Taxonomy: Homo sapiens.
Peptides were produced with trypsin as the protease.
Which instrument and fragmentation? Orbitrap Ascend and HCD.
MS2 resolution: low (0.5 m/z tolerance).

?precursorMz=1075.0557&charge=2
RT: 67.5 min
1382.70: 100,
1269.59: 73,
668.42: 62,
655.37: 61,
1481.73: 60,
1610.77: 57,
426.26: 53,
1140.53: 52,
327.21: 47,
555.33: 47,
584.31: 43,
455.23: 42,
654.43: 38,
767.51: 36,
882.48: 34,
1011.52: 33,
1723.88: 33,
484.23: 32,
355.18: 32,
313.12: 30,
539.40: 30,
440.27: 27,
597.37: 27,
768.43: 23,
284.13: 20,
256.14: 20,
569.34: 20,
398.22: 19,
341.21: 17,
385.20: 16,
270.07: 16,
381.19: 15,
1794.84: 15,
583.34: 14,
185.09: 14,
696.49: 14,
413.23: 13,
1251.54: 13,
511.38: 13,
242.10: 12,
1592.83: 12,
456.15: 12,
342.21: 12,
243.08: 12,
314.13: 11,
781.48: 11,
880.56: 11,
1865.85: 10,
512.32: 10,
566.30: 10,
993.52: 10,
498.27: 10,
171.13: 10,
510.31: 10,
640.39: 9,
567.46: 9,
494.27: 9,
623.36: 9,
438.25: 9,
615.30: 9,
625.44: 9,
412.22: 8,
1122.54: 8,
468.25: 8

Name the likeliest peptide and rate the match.
VAIAALEVLEEENLAENADK(+8) (confidence 99%)

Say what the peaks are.
- 270.07: y2
- 341.21: y3
- 455.23: y4
- 584.31: y5
- 655.37: y6
- 768.43: y7
- 882.48: y8
- 1011.52: y9
- 1140.53: y10
- 1269.59: y11
- 1382.70: y12
- 1481.73: y13
- 1610.77: y14
- 1723.88: y15
- 1794.84: y16
- 1865.85: y17
- 171.13: b2
- 284.13: b3
- 355.18: b4
- 426.26: b5
- 539.40: b6
- 668.42: b7
- 767.51: b8
- 880.56: b9
- 438.25: y4-NH3
- 566.30: y5-H2O
- 993.52: y9-H2O
- 1122.54: y10-H2O
- 1251.54: y11-H2O
- 1592.83: y14-H2O
- 256.14: a3
- 398.22: a5
- 511.38: a6
- 640.39: a7
- 456.15: y4 isotope